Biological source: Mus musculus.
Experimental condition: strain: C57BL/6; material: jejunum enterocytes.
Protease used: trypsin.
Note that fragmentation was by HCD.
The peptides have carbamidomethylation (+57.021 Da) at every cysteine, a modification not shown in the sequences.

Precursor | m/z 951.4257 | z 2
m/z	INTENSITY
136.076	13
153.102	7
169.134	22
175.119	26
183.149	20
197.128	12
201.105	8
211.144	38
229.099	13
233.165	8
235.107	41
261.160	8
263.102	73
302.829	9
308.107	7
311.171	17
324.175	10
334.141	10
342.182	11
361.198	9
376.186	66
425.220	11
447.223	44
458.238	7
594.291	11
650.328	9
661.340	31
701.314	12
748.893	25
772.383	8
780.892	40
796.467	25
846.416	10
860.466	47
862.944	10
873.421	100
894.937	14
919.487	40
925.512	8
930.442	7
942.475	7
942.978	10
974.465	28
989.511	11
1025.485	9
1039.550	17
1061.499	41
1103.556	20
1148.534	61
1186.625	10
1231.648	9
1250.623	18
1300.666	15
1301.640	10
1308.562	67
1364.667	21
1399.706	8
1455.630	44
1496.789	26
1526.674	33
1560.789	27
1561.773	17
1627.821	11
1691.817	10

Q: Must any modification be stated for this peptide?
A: Negative.

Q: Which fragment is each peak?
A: y1 +R = 175.12; y2 +W = 361.20; y5 +NVS = 661.34; y7 +PD = 873.42; y8 +T = 974.47; y9 +S = 1061.50; y10 +S = 1148.53; y11 +C = 1308.56; y12 +F = 1455.63; y13 +A = 1526.67; b2 +DF = 263.10; b3 +I = 376.19; b4 +A = 447.22; b5 +F = 594.29; a2 = 235.11; internal FI-CO = 233.17; internal FI = 261.16; internal FC = 308.11

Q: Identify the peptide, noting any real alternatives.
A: DFIAFCSSTPDNVSWR (0.99)
Another precursor seems to contribute: IPMPVNFNEPLSM(+15.99)LQR (2+), giving b2 = 211.14; b3 = 342.18; y5 = 650.33; y7 = 860.47; y8 = 989.51; y9 = 1103.56; y10 = 1250.62; y11 = 1364.67; y13 = 1560.79; y14 = 1691.82